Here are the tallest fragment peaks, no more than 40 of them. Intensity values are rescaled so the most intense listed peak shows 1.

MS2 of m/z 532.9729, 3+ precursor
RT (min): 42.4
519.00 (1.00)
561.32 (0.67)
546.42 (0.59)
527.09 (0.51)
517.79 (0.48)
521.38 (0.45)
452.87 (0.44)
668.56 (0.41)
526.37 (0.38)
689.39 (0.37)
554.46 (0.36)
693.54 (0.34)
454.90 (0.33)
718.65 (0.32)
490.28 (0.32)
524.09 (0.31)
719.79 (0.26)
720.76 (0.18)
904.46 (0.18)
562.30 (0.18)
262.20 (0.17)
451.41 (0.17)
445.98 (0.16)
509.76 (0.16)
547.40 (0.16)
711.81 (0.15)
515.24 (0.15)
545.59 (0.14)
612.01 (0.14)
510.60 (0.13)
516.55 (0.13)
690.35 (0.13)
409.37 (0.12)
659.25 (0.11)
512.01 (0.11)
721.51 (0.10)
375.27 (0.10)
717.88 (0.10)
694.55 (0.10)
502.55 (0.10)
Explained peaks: {"262.20": "y2 +SR", "375.27": "y3 +L", "490.28": "y4 +D", "561.32": "y5 +A", "689.39": "y6 +Q", "409.37": "y7(2+) +Q", "904.46": "y8 +S", "452.87": "y8(2+)", "526.37": "y9(2+) +F", "546.42": "b2 +K[TMTpro]I", "693.54": "b3 +F", "454.90": "b5(2+) +SQ", "519.00": "b6(2+) +Q", "554.46": "b7(2+) +A", "612.01": "b8(2+) +D", "668.56": "b9(2+) +L", "711.81": "b10(2+) +S", "445.98": "b5-H2O(2+)", "545.59": "b7-H2O(2+)", "527.09": "precursor-H2O(3+)", "547.40": "b2 isotope", "562.30": "y5 isotope", "690.35": "y6 isotope", "694.55": "b3 isotope"}
Plausible peptides: {"K[TMTpro]IFSQQADLSR": 0.98}
Modifications: a TMTpro tag on K1 | Chemical formula: C64[13C]7H118N18[15N]2O21 | Calculated mass: 1595.8956 Da | Error: +0.8 ppm | Measured neutral mass: 1595.897 Da

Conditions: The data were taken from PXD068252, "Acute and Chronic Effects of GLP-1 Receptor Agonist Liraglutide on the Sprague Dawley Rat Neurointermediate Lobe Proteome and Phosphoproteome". Sample species: Rattus norvegicus. Trypsin digestion, TMTpro 16-plex labelling, high pH reversed-phase fractionation (20 fractions), optional TiO2/FeNTA phosphopeptide enrichment, nano-LC-MS/MS on Orbitrap Fusion Lumos. Recorded for this sample: material: neurointermediate lobe of pituitary; strain: Sprague Dawley; fraction: 12. The protein sample was treated with trypsin for digestion. Tandem mass spectra were obtained on Orbitrap Fusion Lumos by means of CID fragmentation. The fragment scans are low resolution (about ±0.5 m/z).